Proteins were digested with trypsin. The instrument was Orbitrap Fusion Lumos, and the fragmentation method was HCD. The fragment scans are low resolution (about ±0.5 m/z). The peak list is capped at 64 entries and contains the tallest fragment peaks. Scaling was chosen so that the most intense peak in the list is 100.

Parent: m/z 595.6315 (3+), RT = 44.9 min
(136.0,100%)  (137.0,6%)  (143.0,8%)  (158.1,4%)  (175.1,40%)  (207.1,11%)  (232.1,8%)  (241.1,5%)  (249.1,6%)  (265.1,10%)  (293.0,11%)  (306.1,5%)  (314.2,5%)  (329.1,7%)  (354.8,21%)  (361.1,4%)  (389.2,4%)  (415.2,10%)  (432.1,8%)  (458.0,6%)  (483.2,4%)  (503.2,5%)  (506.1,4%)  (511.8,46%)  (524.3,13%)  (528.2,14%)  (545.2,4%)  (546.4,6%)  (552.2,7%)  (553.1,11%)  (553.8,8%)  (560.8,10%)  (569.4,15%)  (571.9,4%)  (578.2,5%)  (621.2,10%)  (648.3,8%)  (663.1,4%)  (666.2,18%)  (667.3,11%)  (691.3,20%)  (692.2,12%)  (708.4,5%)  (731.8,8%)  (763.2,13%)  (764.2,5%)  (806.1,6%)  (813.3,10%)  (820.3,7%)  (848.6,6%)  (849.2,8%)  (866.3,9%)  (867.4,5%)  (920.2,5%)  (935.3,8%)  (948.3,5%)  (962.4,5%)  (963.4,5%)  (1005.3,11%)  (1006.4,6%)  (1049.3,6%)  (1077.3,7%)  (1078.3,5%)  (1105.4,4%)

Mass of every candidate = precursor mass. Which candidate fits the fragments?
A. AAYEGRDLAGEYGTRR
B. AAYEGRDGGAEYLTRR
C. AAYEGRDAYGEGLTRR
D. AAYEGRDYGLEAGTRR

Option B: AAYEGRDGGAEYLTRR.

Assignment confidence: 99%
Labelled peaks: Imm-Y 136.0, b2 143.0, y1-NH3 158.1, y1 175.1, b3 306.1, y2-NH3 314.2, y5^2+ 354.8, y3-NH3 415.2, y8^2+ 483.2, y9^2+ 511.8, y4-NH3 528.2, y4 545.2, y10-NH3^2+ or y10-H2O^2+ 560.8, y10^2+ 569.4, b12^2+ 621.2, b6 648.3, y5-NH3 691.3, y5 708.4, y13-NH3^2+ or y13-H2O^2+ 731.8, b7 763.2, b7 isotope 764.2, b15^2+ 806.1, b8 820.3, b10 948.3, b11 1077.3, b11 isotope 1078.3